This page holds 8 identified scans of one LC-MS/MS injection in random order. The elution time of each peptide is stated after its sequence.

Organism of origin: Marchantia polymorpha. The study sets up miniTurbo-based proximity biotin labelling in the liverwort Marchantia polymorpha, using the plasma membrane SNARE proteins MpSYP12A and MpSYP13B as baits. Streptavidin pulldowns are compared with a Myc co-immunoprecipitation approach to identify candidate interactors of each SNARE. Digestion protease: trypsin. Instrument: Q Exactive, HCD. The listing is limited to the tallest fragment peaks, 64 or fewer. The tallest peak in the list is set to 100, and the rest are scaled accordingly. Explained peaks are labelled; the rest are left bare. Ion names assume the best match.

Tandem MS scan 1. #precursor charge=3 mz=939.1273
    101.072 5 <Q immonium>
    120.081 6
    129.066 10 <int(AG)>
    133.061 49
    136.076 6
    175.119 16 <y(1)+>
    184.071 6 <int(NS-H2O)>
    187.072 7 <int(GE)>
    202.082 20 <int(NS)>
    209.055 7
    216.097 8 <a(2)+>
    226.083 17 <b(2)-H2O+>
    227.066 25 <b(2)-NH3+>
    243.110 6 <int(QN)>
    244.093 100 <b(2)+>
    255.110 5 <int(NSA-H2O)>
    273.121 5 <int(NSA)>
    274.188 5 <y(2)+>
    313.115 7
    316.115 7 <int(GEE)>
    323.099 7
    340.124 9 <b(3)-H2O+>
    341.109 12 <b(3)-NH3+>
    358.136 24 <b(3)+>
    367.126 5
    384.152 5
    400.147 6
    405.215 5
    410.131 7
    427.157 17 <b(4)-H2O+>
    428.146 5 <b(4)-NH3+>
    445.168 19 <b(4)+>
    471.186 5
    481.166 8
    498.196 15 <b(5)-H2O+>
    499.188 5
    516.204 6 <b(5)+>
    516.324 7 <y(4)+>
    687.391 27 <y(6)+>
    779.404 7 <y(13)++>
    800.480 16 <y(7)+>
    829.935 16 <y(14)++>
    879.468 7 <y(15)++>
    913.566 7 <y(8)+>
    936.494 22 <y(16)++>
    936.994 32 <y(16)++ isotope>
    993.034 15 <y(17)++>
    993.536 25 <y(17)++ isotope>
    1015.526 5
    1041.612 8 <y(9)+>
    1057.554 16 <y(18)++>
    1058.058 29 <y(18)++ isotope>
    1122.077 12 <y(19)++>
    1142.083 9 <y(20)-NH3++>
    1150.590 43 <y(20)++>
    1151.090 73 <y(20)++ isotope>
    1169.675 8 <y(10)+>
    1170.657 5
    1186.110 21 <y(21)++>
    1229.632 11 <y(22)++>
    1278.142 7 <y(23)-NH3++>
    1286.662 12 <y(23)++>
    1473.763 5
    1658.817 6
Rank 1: DQNSAGEEINVTC[Carbamidomethyl]EVQQLLGNNKVR - almost certain
RT: 89.7 min

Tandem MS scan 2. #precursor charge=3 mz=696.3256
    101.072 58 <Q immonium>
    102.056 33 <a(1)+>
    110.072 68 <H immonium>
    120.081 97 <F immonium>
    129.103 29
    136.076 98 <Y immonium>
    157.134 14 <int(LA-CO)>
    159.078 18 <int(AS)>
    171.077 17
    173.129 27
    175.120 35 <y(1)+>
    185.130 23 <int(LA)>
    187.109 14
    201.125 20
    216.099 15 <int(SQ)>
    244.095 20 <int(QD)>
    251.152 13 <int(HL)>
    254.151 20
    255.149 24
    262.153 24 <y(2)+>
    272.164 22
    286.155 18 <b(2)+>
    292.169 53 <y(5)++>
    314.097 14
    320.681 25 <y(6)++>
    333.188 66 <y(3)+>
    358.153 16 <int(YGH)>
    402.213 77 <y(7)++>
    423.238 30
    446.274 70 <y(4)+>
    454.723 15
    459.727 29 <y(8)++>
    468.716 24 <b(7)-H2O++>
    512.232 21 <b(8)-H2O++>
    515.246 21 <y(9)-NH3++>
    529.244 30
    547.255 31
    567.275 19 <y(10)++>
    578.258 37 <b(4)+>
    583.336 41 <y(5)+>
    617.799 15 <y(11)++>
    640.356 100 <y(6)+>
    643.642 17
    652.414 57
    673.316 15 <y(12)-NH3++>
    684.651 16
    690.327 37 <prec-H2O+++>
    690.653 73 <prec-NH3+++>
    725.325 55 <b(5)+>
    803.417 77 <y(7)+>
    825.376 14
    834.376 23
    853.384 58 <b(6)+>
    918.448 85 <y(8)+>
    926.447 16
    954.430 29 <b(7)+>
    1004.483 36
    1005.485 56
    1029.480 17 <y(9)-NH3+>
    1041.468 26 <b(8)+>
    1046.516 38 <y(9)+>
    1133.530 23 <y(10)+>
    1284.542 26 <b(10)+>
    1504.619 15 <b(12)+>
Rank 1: EREYFQTSQDYGHLASR - almost certain
RT: 51.3 min

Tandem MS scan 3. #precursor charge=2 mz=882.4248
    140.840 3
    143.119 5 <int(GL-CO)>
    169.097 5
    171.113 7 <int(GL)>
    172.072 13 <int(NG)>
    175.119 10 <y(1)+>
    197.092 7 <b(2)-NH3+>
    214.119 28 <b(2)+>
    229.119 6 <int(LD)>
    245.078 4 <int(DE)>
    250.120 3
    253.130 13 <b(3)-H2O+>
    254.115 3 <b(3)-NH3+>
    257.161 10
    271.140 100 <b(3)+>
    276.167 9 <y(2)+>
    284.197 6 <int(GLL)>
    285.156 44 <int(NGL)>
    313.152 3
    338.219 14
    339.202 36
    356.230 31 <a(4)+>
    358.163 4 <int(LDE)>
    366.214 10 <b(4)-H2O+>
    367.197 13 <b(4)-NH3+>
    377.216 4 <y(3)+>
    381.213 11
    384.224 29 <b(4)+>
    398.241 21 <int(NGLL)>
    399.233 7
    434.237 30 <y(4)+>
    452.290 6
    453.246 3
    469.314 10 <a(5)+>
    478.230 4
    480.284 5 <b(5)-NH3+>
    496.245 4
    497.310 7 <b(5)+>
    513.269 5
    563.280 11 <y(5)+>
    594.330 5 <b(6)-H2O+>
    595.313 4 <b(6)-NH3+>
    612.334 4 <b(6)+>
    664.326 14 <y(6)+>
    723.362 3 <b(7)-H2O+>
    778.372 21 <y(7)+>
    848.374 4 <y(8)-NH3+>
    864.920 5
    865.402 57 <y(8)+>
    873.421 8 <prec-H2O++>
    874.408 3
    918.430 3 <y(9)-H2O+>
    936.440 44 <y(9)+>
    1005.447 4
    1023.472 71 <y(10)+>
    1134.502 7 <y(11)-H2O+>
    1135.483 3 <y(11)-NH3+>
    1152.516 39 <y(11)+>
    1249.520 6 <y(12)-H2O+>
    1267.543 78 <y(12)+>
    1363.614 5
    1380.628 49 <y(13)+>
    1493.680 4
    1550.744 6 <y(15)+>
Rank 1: VNGLLDESASNTEGTTR - almost certain
RT: 47.5 min

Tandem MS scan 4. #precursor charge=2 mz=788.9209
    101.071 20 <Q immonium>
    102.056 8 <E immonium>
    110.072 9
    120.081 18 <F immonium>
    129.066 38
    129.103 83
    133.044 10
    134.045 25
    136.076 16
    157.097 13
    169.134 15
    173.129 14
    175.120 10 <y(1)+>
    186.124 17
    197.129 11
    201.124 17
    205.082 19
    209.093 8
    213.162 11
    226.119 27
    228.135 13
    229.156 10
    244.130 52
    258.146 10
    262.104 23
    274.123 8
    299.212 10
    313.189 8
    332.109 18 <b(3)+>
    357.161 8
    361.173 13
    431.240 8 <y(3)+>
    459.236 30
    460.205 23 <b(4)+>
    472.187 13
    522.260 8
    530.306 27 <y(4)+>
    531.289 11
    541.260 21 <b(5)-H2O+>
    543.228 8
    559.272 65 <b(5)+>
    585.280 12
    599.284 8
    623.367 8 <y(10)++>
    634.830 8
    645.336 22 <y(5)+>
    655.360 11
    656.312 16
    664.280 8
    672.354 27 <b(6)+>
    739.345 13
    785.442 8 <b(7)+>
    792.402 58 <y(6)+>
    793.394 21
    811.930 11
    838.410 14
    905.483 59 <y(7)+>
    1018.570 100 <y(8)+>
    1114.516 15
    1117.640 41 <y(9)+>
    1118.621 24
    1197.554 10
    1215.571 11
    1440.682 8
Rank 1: SEDKVILFDVQQR - almost certain
RT: 67.2 min

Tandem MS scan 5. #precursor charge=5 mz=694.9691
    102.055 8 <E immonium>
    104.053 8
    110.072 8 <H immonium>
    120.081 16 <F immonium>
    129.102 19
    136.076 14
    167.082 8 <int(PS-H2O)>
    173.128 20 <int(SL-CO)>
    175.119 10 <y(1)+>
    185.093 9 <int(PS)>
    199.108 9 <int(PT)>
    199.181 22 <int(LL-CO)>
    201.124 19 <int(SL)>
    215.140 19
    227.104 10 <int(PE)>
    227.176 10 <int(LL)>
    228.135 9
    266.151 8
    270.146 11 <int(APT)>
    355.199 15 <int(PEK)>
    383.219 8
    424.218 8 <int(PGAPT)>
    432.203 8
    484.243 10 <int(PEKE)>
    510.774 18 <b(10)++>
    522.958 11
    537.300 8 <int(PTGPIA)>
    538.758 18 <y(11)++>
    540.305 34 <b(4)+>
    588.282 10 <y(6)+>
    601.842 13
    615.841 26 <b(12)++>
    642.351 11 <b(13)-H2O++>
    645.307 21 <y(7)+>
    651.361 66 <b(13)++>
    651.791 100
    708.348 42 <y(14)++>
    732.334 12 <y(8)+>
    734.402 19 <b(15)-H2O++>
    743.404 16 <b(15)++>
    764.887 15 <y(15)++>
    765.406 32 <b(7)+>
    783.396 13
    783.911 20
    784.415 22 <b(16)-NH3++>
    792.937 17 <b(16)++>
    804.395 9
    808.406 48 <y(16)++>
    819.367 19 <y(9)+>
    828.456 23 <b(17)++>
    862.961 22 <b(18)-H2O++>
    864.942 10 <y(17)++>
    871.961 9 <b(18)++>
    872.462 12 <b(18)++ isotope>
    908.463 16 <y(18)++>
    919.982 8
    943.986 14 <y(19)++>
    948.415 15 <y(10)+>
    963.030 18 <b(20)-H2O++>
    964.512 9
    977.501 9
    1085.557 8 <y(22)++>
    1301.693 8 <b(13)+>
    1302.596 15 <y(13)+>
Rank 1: FRHVPGAPTGPIAPSVASLSLLPEKESSGGGNANR - almost certain
RT: 78.3 min

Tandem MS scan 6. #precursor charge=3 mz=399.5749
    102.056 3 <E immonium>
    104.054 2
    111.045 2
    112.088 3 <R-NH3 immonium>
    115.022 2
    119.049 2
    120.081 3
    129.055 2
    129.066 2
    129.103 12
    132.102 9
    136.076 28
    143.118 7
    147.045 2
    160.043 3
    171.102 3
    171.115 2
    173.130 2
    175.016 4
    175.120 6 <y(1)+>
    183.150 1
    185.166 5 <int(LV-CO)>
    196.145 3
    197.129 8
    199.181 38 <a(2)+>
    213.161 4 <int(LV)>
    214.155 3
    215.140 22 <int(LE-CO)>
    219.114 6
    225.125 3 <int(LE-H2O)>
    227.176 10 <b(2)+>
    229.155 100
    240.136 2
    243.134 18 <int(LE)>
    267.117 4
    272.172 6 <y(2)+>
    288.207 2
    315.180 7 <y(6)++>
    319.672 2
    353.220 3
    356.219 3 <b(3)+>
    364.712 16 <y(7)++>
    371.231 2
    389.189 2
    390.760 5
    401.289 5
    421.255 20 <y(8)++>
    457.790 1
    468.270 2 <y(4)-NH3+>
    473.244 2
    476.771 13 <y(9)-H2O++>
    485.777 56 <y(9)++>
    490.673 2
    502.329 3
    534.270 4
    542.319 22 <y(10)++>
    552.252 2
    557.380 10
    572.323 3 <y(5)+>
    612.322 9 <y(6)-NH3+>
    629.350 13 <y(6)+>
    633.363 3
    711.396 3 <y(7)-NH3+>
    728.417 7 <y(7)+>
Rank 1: LLELVGSGRPR - almost certain
RT: 50.6 min

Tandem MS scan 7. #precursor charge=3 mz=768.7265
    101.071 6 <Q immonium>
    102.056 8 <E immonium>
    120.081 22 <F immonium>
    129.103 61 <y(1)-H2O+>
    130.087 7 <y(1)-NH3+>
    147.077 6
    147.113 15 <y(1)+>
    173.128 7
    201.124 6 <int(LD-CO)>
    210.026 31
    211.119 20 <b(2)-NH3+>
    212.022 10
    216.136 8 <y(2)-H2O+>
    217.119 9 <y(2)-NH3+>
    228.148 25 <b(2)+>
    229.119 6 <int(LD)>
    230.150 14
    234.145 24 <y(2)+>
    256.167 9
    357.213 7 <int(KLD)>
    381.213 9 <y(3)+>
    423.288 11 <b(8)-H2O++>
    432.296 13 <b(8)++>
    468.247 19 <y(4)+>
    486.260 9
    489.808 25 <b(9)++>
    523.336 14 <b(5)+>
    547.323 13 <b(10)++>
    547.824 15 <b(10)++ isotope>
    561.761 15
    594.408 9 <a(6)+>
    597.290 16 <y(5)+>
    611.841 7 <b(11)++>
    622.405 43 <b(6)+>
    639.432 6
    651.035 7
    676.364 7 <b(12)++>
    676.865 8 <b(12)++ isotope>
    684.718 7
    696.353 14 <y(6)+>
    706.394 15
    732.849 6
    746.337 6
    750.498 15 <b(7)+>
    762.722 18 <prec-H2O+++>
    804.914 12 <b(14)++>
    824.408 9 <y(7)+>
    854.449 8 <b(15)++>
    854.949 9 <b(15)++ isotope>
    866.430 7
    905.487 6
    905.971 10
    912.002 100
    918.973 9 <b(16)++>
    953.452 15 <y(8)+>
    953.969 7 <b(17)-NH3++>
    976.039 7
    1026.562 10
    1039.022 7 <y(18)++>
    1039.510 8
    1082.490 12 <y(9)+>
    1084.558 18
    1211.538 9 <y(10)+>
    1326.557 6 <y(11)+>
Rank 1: ARPVVVKLDDEEEQVESFSK - almost certain
RT: 69.3 min

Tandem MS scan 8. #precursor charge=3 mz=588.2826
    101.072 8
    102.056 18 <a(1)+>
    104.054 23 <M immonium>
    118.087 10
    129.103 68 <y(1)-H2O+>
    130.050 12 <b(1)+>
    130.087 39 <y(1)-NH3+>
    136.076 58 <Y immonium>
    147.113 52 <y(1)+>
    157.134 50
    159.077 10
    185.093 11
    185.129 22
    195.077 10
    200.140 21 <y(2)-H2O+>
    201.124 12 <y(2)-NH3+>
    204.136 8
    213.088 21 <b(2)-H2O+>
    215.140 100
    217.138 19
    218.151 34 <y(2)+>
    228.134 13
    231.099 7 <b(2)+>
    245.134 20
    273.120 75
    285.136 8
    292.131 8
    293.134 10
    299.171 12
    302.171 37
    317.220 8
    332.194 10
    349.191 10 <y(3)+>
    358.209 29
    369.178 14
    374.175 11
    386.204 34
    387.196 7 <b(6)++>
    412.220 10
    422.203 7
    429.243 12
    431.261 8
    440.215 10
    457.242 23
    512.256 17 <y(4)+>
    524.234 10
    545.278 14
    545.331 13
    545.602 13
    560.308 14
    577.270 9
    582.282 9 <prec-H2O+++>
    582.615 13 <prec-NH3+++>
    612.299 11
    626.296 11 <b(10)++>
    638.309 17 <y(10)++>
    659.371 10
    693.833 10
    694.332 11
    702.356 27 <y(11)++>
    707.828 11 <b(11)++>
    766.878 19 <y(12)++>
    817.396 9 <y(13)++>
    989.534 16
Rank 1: [Acetyl]-STEKERESYVYMAK - almost certain
RT: 45.2 min